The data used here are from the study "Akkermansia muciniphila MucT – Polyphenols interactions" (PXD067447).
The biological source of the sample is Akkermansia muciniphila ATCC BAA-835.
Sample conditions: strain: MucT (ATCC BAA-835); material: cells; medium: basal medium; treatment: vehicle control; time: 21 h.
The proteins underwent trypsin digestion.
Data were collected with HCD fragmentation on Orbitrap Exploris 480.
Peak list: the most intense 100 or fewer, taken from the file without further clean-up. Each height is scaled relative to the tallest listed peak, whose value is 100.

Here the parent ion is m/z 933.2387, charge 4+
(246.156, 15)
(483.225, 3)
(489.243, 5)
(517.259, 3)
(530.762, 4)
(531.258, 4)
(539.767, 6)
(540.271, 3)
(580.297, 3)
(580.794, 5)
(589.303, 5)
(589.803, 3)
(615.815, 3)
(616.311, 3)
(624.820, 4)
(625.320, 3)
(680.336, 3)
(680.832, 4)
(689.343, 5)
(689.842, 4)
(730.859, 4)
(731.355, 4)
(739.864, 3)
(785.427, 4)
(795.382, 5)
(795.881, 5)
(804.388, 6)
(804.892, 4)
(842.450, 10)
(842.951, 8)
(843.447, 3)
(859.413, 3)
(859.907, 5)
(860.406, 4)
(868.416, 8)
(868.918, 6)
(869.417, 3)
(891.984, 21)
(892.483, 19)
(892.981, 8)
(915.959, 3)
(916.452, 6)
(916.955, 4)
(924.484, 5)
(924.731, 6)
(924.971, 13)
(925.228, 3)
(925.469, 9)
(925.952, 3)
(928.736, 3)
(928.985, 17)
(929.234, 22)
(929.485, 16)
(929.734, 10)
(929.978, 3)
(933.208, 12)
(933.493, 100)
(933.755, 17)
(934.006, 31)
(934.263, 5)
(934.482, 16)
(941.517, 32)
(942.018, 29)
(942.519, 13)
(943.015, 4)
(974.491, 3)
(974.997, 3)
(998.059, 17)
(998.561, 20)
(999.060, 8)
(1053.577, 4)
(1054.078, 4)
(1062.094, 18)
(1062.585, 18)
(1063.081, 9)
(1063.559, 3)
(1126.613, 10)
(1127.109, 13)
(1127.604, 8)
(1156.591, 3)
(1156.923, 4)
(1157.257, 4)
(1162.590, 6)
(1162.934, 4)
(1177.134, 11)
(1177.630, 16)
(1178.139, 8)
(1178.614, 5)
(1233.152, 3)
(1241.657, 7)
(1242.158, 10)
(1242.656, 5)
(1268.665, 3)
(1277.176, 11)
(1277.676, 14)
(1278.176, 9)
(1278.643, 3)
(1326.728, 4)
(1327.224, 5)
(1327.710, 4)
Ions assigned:
246.156 → y2
489.243 → y4
785.427 → y14²⁺
842.450 → y15²⁺
891.984 → y16²⁺
941.517 → y17²⁺
998.059 → y18²⁺
1062.094 → y19²⁺
1126.613 → y20²⁺
1177.134 → y21²⁺
1241.657 → y22²⁺
1277.176 → y23²⁺
483.225 → b9²⁺
539.767 → b10²⁺
589.303 → b11²⁺
624.820 → b12²⁺
689.343 → b13²⁺
739.864 → b14²⁺
804.388 → b15²⁺
868.416 → b16²⁺
974.491 → b18²⁺
1053.577 → y19-NH3²⁺
1268.665 → y23-NH3²⁺
530.762 → b10-H2O²⁺
580.297 → b11-H2O²⁺
580.794 → b11-NH3²⁺
615.815 → b12-H2O²⁺
616.311 → b12-NH3²⁺
680.336 → b13-H2O²⁺
680.832 → b13-NH3²⁺
730.859 → b14-H2O²⁺
731.355 → b14-NH3²⁺
795.382 → b15-H2O²⁺
795.881 → b15-NH3²⁺
859.413 → b16-H2O²⁺
859.907 → b16-NH3²⁺
915.959 → b17-H2O²⁺
916.452 → b17-NH3²⁺
928.736 → precursor-H2O⁴⁺
928.985 → precursor-NH3⁴⁺
540.271 → b10²⁺ M+1
589.803 → b11²⁺ M+1
625.320 → b12²⁺ M+1
689.842 → b13²⁺ M+1
804.892 → b15²⁺ M+1
842.951 → y15²⁺ M+1
843.447 → y15²⁺ M+2
860.406 → b16-NH3²⁺ M+1
868.918 → b16²⁺ M+1
869.417 → b16²⁺ M+2
892.483 → y16²⁺ M+1
892.981 → y16²⁺ M+2
916.955 → b17-NH3²⁺ M+1
929.234 → precursor-NH3⁴⁺ M+1
929.485 → precursor-NH3⁴⁺ M+2
929.734 → precursor-NH3⁴⁺ M+3
942.018 → y17²⁺ M+1
942.519 → y17²⁺ M+2
943.015 → y17²⁺ M+3
974.997 → b18²⁺ M+1
998.561 → y18²⁺ M+1
999.060 → y18²⁺ M+2
1054.078 → y19-NH3²⁺ M+1
1127.109 → y20²⁺ M+1
1127.604 → y20²⁺ M+2
1177.630 → y21²⁺ M+1
1178.139 → y21²⁺ M+2
1242.158 → y22²⁺ M+1
1242.656 → y22²⁺ M+2
1277.676 → y23²⁺ M+1
1278.176 → y23²⁺ M+2
Interpretation: QAEQGKHDAIVAETEQLVVNNAALRQLKADQDAR
Match confidence: 99%
Mods: none
Calculated mass: 3728.9194 Da
Bond coverage: 14 of 33
Source protein: Uncharacterized protein (Amuc_1229, B2URG9)
Location: 140-173
Organism: Akkermansia muciniphila
Neutral mass: 3728.926 Da
Stretches of unproven order: Q1-A9, N21-D30, Q31-D32, A33-R34